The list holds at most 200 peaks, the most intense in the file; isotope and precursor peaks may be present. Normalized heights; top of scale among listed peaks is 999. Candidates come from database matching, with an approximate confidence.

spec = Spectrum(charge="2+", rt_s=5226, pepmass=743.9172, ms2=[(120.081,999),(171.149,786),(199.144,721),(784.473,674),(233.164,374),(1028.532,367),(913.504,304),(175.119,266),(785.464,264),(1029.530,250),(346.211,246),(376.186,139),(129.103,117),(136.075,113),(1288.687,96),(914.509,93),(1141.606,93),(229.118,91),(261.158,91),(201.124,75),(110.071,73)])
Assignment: VVFLDEPTAALGVR
Conf.: fairly high
Chemical formula: C68H111N17O20
Theoretical neutral mass: 1485.8191 Da
Intensity explained: 91%
Backbone bonds with an ion: 6 of 13
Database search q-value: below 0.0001
Peak annotations: 120.081: Imm-F, 171.149: a2, 175.119: y1, 199.144: b2, 201.124: int LD-CO, 229.118: int LD, 233.164: int FL-CO, 261.158: int FL, 346.211: b3, 376.186: int FLD, 784.473: y8, 913.504: y9, 914.509: y9 M+1, 1028.532: y10, 1029.530: y10 M+1, 1141.606: y11, 1288.687: y12

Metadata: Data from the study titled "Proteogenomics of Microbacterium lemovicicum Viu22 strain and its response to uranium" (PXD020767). The sample was obtained from Microbacterium sp. LEw-1055. Experimental condition: strain: Viu22. The digestion used trypsin. Instrument = Q Exactive HF.